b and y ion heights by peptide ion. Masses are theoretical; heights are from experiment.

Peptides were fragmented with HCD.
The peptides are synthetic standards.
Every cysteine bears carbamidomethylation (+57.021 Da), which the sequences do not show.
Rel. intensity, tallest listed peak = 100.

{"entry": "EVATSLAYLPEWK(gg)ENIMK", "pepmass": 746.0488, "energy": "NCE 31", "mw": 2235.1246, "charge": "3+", "peak_mz": [147.113,229.118,278.153,300.155,505.280,531.774,634.323,644.821,672.356,701.363,782.895,818.414,874.956,876.461,918.472,968.995,1004.514,1062.540,1174.599,1191.583,1288.635,1401.719,1564.783], "ab": [12,23,7,7,7,6,11,100,5,27,8,12,8,13,8,3,6,11,5,6,95,9,4], "assignment": ["y(1)","b(2)","y(2)","b(3)","y(4)","y(7)²⁺","y(5)","y(9)²⁺","b(7)","y(10)²⁺","y(11)²⁺","y(12)²⁺","y(13)²⁺","y(6)","y(14)²⁺","y(15)²⁺","y(16)²⁺","y(7)","b(11)","y(8)","y(9)","y(10)","y(11)"]}

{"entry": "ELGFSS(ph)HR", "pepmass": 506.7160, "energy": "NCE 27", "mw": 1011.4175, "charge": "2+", "peak_mz": [175.119,243.134,283.608,300.155,312.178,357.142,385.653,442.195,479.176,566.208,713.277,770.298], "ab": [20,28,2,13,25,10,67,24,11,30,14,100], "assignment": ["y(1)","b(2)","y(4)²⁺","b(3)","y(2)","y(5)²⁺","y(6)²⁺","y(7)²⁺","y(3)","y(4)","y(5)","y(6)"]}

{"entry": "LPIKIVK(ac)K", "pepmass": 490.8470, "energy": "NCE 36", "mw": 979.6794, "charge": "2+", "peak_mz": [147.113,211.144,317.218,324.228,329.237,385.779,416.287,434.305,452.323,529.371,565.407,657.466,664.476,770.550,834.581,867.603], "ab": [15,46,44,5,12,9,32,100,13,48,5,84,3,39,3,23], "assignment": ["y(1)","b(2)","y(2)","b(3)","y(5)²⁺","y(6)²⁺","y(3)","y(7)²⁺","b(4)","y(4)","b(5)","y(5)","b(6)","y(6)","b(7)","y(7)"]}

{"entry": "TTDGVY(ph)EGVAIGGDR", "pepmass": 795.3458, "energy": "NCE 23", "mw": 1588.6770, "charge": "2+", "peak_mz": [175.119,203.103,318.130,375.151,404.189,474.219,517.273,588.310,608.274,636.785,687.378,694.298,717.249,744.400,744.822,846.292,873.442,903.313,1002.382,1073.419,1116.472,1186.503,1215.541,1272.562,1387.589], "ab": [5,6,7,5,73,25,27,55,12,14,4,49,11,40,5,7,35,4,19,7,100,19,6,23,6], "assignment": ["y(1)","b(2)","b(3)","b(4)","y(4)","b(5)","y(5)","y(6)","y(11)²⁺","y(12)²⁺","y(7)","y(13)²⁺","b(6)","y(8)","y(14)²⁺","b(7)","y(9)","b(8)","b(9)","b(10)","y(10)","b(11)","y(11)","y(12)","y(13)"]}

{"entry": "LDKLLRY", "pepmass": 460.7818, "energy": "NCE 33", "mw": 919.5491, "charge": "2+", "peak_mz": [182.081,229.118,338.182,346.726,357.213,370.245,404.240,451.266,470.297,564.350,692.445,807.472], "ab": [2,11,7,25,6,5,20,55,8,100,55,65], "assignment": ["y(1)","b(2)","y(2)","y(5)²⁺","b(3)","b(6)²⁺","y(6)²⁺","y(3)","b(4)","y(4)","y(5)","y(6)"]}

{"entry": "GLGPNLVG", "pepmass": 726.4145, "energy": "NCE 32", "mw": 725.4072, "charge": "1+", "peak_mz": [171.113,175.108,228.134,288.192,325.187,439.230,499.287,552.314,556.309,651.382,669.393], "ab": [5,2,16,3,100,31,40,88,21,59,2], "assignment": ["b(2)","y(2)","b(3)","y(3)","b(4)","b(5)","y(5)","b(6)","y(6)","b(7)","y(7)"]}

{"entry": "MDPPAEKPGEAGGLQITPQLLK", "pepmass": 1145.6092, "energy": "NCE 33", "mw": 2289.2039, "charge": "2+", "peak_mz": [147.113,247.075,260.197,344.127,373.281,441.180,501.340,512.217,598.392,641.260,699.440,739.851,761.435,812.524,825.483,940.583,974.049,1016.014,1022.576,1110.688,1167.710,1238.747,1367.789,1521.864,1649.958,1692.826,1947.091], "ab": [5,3,5,3,11,4,3,3,53,11,17,2,2,6,4,3,8,2,100,2,6,7,2,40,4,3,2], "assignment": ["y(1)","b(2)","y(2)","b(3)","y(3)","b(4)","y(4)","b(5)","y(5)","b(6)","y(6)","b(15)²⁺","y(15)²⁺","y(7)","y(16)²⁺","y(8)","y(19)²⁺","b(20)²⁺","y(20)²⁺","y(10)","y(11)","y(12)","y(13)","y(15)","y(16)","b(17)","y(19)"]}

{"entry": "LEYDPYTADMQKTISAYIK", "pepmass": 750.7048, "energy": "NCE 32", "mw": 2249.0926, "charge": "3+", "peak_mz": [147.113,243.134,260.197,406.197,423.260,494.297,521.224,581.329,591.831,649.345,684.863,735.387,795.461,816.919,865.445,922.959,995.959,1004.490,1051.615,1069.012,1182.655,1297.682,1368.719,1469.767,1632.830], "ab": [22,87,17,4,9,7,7,13,3,6,6,26,16,11,100,17,3,19,6,5,11,11,13,9,2], "assignment": ["y(1)","b(2)","y(2)","b(3)","y(3)","y(4)","b(4)","y(5)","y(10)²⁺","y(11)²⁺","y(12)²⁺","y(13)²⁺","y(7)","y(14)²⁺","y(15)²⁺","y(16)²⁺","b(17)²⁺","y(17)²⁺","y(9)","y(18)²⁺","y(10)","y(11)","y(12)","y(13)","y(14)"]}

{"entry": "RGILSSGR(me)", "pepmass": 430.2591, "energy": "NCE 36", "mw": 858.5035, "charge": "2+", "peak_mz": [189.135,214.130,246.156,327.214,333.188,420.220,440.298,527.330,533.304,614.362,646.388,671.383,703.410], "ab": [100,6,10,14,12,47,27,23,68,18,36,42,91], "assignment": ["y(1)","b(2)","y(2)","b(3)","y(3)","y(4)","b(4)","b(5)","y(5)","b(6)","y(6)","b(7)","y(7)"]}

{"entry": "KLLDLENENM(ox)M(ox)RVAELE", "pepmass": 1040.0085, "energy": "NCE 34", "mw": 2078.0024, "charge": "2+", "peak_mz": [148.060,242.186,261.145,355.270,461.224,470.297,583.381,712.424,716.394,760.366,826.467,845.419,863.429,909.940,955.509,1069.552,1124.507,1367.593,1496.636], "ab": [18,39,24,69,4,100,35,35,29,4,10,10,12,16,16,4,14,6,4], "assignment": ["y(1)","b(2)","y(2)","b(3)","y(4)","b(4)","b(5)","b(6)","y(6)","b(12)²⁺","b(7)","b(14)²⁺","y(7)","b(15)²⁺","b(8)","b(9)","y(9)","y(11)","y(12)"]}

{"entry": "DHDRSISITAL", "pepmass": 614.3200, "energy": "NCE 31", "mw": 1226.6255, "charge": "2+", "peak_mz": [132.102,203.139,253.093,304.187,306.130,362.672,406.188,462.730,513.254,524.221,548.773,611.253,724.337,811.369,924.453,975.547,1025.501,1096.538], "ab": [37,50,24,15,4,17,100,37,74,4,24,9,30,83,67,13,41,30], "assignment": ["y(1)","y(2)","b(2)","y(3)","b(5)²⁺","b(6)²⁺","b(7)²⁺","b(8)²⁺","b(9)²⁺","b(4)","b(10)²⁺","b(5)","b(6)","b(7)","b(8)","y(9)","b(9)","b(10)"]}

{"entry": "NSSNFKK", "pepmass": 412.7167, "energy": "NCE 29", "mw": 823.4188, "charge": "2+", "peak_mz": [147.113,202.082,275.208,312.179,355.695,422.276,536.319,623.351,710.383], "ab": [34,49,15,4,48,18,23,100,100], "assignment": ["y(1)","b(2)","y(2)","y(5)²⁺","y(6)²⁺","y(3)","y(4)","y(5)","y(6)"]}